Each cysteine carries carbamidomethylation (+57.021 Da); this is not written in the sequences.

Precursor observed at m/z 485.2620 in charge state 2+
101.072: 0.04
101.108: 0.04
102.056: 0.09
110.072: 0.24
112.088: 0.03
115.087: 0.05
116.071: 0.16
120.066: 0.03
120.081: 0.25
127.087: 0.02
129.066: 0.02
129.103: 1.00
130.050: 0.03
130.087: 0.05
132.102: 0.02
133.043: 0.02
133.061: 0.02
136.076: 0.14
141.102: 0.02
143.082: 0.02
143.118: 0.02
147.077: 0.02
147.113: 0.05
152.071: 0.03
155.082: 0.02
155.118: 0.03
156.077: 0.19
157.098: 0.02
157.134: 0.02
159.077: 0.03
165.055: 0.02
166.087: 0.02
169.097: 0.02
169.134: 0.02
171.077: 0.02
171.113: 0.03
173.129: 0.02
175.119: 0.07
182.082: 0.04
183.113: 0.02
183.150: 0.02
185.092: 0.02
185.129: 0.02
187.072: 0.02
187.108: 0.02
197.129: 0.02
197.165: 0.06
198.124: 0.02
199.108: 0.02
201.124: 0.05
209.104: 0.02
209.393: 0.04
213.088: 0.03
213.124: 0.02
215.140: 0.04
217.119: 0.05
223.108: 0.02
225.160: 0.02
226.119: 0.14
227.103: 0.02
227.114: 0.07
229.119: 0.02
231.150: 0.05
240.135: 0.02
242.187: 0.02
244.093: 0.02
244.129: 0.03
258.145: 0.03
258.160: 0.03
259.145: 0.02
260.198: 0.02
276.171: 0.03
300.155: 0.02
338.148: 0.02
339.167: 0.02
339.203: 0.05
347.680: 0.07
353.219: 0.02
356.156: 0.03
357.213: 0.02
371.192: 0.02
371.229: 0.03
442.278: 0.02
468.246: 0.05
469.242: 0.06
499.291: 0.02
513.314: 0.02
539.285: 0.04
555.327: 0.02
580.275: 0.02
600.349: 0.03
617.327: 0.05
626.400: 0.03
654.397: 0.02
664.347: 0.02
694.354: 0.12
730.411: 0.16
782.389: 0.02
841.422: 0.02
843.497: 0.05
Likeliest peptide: KFPQLEAH
Estimated confidence: very high, 99%
Molecular formula: C45H68N12O12 | Precursor mass error: +1.5 ppm | Intensity explained: 33% | Bonds covered: 6 of 7 | Neutral mass: 968.509 Da
Fragment ions: 156.077 y1; 227.114 y2; 356.156 y3; 469.242 y4; 694.354 y6; 347.680 y6(2+); 841.422 y7; 276.171 b2; 209.104 y2-H2O; 338.148 y3-H2O; 226.119 y4-H2O(2+); 580.275 y5-NH3; 339.167 y6-NH3(2+); 258.160 b2-H2O; 259.145 b2-NH3; 101.108 a1; 339.203 int PQL; 371.192 int QLE; 468.246 int PQLE; 539.285 int PQLEA; 101.072 immonium Q; 102.056 immonium E; 110.072 immonium H; 120.081 immonium F

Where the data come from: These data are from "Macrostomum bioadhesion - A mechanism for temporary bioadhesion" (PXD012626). Origin (species): Macrostomum lignano. Recorded for this sample: strain: DV1; material: tail tissue; extract: deglycosylated. Enzyme: Lys-N. Fragmentation by HCD; spectra measured on Q Exactive.